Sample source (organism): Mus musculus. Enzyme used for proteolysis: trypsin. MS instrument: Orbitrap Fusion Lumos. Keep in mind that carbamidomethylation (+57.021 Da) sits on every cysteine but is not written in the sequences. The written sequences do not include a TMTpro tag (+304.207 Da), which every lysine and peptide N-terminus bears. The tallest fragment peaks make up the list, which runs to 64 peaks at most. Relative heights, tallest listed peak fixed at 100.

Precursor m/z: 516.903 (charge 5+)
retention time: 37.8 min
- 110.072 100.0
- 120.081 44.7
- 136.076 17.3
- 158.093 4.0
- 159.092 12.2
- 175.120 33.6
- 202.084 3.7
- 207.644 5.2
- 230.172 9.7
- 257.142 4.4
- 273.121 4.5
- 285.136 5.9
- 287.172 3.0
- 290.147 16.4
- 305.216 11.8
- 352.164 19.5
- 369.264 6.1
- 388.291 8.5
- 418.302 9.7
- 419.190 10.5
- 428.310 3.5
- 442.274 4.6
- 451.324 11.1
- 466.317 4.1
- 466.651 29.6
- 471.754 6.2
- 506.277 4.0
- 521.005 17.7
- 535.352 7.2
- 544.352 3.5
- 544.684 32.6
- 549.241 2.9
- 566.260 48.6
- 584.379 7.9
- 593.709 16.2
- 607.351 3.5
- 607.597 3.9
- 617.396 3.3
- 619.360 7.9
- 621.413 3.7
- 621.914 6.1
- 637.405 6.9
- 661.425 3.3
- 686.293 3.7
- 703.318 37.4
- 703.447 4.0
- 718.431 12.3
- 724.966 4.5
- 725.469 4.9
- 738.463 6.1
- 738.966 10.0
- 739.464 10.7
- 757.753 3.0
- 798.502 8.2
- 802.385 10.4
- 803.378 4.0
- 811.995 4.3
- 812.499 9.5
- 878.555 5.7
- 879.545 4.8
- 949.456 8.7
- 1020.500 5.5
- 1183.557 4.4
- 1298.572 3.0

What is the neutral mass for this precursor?
Neutral mass: 2579.479 Da; formula: (m/z − 1.00728) × 5.

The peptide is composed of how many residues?
The peptide is 13 residues long.

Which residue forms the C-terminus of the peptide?
That is arginine (R).

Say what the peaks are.
y1 +R (175.120) | y2 +D (290.147) | y3 +E (419.190) | y4 +F (566.260) | y5 +H (703.318) | y5 2+ (352.164) | y6 +V (802.385) | y7 +F (949.456) | y8 +A (1020.500) | y9 +Y (1183.557) | b1 2+ +K (369.264) | b3 3+ +LK (428.310) | b4 3+ +D (466.651) | b5 3+ +Y (521.005) | b6 3+ +A (544.684) | b7 3+ +F (593.709) | y1-NH3 (158.093) | y2-NH3 (273.121) | y5-NH3 (686.293) | internal HF-CO (257.142) | internal HF (285.136) | internal LKD (661.425) | H immonium (110.072) | F immonium (120.081) | Y immonium (136.076) | tag ion (305.216)

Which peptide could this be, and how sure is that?
KLKDYAFVHFEDR 99%

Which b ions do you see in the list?
b1, b3, b4, b5, b6 and b7.

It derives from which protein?
Heterogeneous nuclear ribonucleoprotein Q (Hnrnpr, Q8VHM5), residues 372 to 384.